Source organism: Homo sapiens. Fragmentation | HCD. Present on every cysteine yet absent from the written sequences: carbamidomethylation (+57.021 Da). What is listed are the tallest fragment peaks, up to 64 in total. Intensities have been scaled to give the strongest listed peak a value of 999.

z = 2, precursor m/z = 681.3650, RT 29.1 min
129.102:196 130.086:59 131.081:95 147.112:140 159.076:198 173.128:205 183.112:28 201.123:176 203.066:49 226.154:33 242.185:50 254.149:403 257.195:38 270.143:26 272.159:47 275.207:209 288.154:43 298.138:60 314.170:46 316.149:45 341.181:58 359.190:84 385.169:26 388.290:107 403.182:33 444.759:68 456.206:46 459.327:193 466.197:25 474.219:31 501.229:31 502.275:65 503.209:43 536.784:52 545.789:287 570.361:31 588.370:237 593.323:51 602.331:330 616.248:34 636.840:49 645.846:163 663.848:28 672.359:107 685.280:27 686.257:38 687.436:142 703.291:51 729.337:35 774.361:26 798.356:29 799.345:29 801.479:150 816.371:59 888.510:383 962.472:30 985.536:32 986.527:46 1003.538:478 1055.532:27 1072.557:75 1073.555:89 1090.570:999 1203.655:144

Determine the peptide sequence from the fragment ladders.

The precursor has m/z 681.3650 and charge 2+, which gives a neutral mass of 1360.715 Da.

y ions read from the C-terminal end; the starting point is water plus a proton (19.018):
y1 147.112: +128.094 = K
y2 275.207: +128.095 = K
y3 388.290: +113.083 = L/I
y4 459.327: +71.037 = A
y5 588.370: +129.043 = E
y6 687.436: +99.066 = V
y7 801.479: +114.043 = N
y8 888.510: +87.031 = S
y9 1003.538: +115.028 = D
y10 1090.570: +87.032 = S
y11 1203.655: +113.085 = L/I
From the last y ion to the intact peptide (MH+): 158.07 = a gap that fits A + S, or G + T (order open)

b ions: N-terminus first, starting mass one proton (1.007):
b2 159.076: +158.069 = a gap that fits A + S, or G + T (order open)
b3 272.159: +113.083 = L/I
b4 359.190: +87.031 = S
b5 474.219: +115.029 = D
b? 774.361: +300.142 = a gap that fits H + Y, or N + W (order open)

Partial sequence: <158.069>LSDSNVEALKK. Any L could be I.

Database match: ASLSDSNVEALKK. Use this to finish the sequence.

158.069 Da is AS, whose residues add up to 158.069.
Whole peptide: calculated 1360.720 Da, measured 1360.715.

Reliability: very strong
Annotated peaks:
129.102  y1-H2O
130.086  y1-NH3
131.081  a2
147.112  y1
159.076  b2
173.128  SL-CO internal
183.112  SL-H2O internal
201.123  SL internal
203.066  SD internal
242.185  LK internal
254.149  b3-H2O
257.195  y2-H2O
270.143  SLS-H2O internal
272.159  b3
275.207  y2
288.154  SLS internal
298.138  LSD-H2O internal
314.170  EAL internal
316.149  LSD internal
341.181  b4-H2O
359.190  b4
388.290  y3
403.182  SLSD internal
444.759  y8++
456.206  b5-H2O
459.327  y4
474.219  b5
502.275  y9++
536.784  y10-H2O++
545.789  y10++
570.361  y5-H2O
588.370  y5
593.323  y11-H2O++
602.331  y11++
636.840  y12-H2O++
645.846  y12++
672.359  p-H2O++
687.436  y6
774.361  b8
801.479  y7
888.510  y8
985.536  y9-H2O
1003.538  y9
1072.557  y10-H2O
1073.555  y10-H2O 13C
1090.570  y10
1203.655  y11